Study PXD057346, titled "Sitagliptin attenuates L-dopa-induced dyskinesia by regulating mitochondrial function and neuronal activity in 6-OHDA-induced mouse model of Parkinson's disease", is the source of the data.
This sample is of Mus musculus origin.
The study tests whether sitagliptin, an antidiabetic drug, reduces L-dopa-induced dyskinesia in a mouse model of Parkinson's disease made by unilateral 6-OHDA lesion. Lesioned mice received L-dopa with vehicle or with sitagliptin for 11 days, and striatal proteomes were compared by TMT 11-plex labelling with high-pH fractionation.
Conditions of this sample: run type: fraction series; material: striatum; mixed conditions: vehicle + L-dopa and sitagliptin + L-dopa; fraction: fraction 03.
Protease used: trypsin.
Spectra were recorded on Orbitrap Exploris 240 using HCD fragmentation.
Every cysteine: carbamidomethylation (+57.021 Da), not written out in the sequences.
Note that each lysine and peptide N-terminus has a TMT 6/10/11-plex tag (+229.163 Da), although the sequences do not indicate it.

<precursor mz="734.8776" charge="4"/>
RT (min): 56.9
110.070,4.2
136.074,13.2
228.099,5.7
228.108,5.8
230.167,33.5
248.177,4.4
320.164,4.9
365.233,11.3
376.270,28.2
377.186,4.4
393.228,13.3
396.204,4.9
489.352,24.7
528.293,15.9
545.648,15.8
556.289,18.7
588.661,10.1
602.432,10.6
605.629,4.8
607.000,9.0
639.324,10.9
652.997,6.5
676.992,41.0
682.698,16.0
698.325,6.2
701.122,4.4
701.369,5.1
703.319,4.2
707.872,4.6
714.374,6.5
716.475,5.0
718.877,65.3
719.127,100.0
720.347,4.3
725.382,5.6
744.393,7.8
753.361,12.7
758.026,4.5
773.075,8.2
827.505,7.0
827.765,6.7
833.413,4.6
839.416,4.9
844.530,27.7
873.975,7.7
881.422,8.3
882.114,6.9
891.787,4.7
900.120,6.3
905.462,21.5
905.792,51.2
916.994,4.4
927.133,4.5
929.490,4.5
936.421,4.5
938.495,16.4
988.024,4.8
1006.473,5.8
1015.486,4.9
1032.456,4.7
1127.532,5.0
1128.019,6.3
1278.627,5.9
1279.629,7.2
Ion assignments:
719.127,p-CH4SO^4+ 13C
718.877,p-CH4SO^4+
230.167,tag ion
376.270,y1
844.530,y5
489.352,y2
556.289,b2
938.495,y13-NH3^2+
528.293,a2
545.648,y11^3+
393.228,b1
136.074,imm(Y)
753.361,b4-CH4SO
365.233,a1
639.324,b3-CH4SO
602.432,y3
588.661,y12^3+
881.422,b5-CH4SO
873.975,y12-NH3^2+
827.505,y5-NH3
698.325,b14^3+
716.475,y4
988.024,y14-NH3^2+
703.319,b3
Matches:
#1 YYM(ox)NQVEETRYRVDQNLLK, probability 99%
Formula: C124[13C]8H208N32[15N]2O39S
Intensity explained: 59%
Stretches of unproven order: N4-E7, T9-D14